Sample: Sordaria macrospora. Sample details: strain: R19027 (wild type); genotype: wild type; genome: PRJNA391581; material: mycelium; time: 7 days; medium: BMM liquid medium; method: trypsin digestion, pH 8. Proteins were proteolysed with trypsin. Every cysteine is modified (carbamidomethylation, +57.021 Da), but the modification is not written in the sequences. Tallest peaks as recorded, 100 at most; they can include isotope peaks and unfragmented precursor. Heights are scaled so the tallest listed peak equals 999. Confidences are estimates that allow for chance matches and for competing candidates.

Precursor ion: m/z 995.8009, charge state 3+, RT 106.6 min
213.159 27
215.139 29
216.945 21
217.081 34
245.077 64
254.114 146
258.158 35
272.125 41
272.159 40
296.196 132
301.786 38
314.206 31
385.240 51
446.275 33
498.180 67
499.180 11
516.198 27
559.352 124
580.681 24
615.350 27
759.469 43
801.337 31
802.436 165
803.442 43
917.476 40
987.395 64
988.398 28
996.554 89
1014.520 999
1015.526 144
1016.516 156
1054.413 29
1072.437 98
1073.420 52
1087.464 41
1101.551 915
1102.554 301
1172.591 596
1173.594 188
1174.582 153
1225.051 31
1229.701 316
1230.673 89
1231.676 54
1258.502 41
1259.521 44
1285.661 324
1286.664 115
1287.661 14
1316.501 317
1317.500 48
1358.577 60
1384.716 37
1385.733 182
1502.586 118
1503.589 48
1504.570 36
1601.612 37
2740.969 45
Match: DEPSSPDDTSDGLWVVLASPDQDLSAIR
Estimated probability: 0.90
PTMs: none
Molecular formula: C127H197N33O50
Monoisotopic mass: 2984.3887 Da
Intensity explained: 71%
Protein: Chromo domain-containing protein (SMACR_06639, A0A8S8ZQ21)
Residues: 844-871
Precursor neutral mass: 2984.381 Da
Residues the ladder does not order: D1-E2, P3-S5, P6-L13, Q22-D23, S25-R28
Assigned peaks:
m/z 213.159: internal-VL
m/z 217.081: a2
m/z 245.077: b2
m/z 254.114: internal-PSS-H2O
m/z 272.125: internal-PSS
m/z 272.159: internal-LAS
m/z 446.275: y4
m/z 498.180: b5-H2O
m/z 499.180: b5-H2O iso1
m/z 516.198: b5
m/z 559.352: y5
m/z 802.436: y7
m/z 803.442: y7 iso1
m/z 917.476: y8
m/z 1014.520: y9
m/z 1015.526: y9 iso1
m/z 1101.551: y10
m/z 1102.554: y10 iso1
m/z 1172.591: y11
m/z 1173.594: y11 iso1
m/z 1285.661: y12
m/z 1286.664: y12 iso1
m/z 1287.661: y12 iso2
m/z 1316.501: b13
m/z 1317.500: b13 iso1
m/z 1384.716: y13
m/z 1502.586: b14
m/z 1503.589: b14 iso1